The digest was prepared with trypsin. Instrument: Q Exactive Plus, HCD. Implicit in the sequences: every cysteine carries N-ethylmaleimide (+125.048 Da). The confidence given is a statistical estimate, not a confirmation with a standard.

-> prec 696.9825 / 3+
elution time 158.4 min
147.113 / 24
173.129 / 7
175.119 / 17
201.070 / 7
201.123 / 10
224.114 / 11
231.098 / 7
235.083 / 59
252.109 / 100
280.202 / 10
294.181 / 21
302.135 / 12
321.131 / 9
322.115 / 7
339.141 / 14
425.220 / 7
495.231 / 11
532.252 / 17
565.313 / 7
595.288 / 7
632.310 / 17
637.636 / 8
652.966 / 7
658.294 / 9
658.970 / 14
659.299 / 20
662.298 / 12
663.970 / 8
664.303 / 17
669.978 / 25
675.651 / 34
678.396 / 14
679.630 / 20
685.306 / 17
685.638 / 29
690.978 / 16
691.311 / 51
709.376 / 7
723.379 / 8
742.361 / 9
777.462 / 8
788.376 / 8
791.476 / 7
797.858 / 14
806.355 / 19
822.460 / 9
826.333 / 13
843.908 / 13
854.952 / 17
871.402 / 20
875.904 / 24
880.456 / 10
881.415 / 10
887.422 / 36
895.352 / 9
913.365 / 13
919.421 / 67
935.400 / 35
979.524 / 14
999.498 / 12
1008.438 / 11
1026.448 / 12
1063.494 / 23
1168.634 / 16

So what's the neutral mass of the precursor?
Applying (m/z − 1.00728) × 3 yields 2087.926 Da.

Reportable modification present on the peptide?
Yes. To report: oxidation on M15.

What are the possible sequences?
NHSGVSEDSLKEFSM[Oxidation]MFK (very likely, 85%); else NHSGVSEDSLKEFSMM[Oxidation]FK (long shot, 10%)

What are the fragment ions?
y1 147.11
int(SL-CO) 173.13
int(SL) 201.12
a2 224.11
b2-NH3 235.08
b2 252.11
y2 294.18
b3-H2O 321.13
b3-NH3 322.12
b3 339.14
y3 425.22
b5 495.23
y8++ 532.25
y5-CH4SO 595.29
y10++ 632.31
y17+++ 658.97
y17+++ isotope 659.30
p-CH4SO+++ 675.65
p-H2O+++ 690.98
p-NH3+++ 691.31
y6-CH4SO 742.36
y13++ 797.86
y6 806.36
b8 826.33
y15-CH4SO++ 843.91
y7-CH4SO 871.40
y15++ 875.90
y16-CH4SO++ 887.42
b9-H2O 895.35
b9 913.37
y16++ 919.42
y7 935.40
y8-CH4SO 999.50
b10-H2O 1008.44
b10 1026.45
y8 1063.49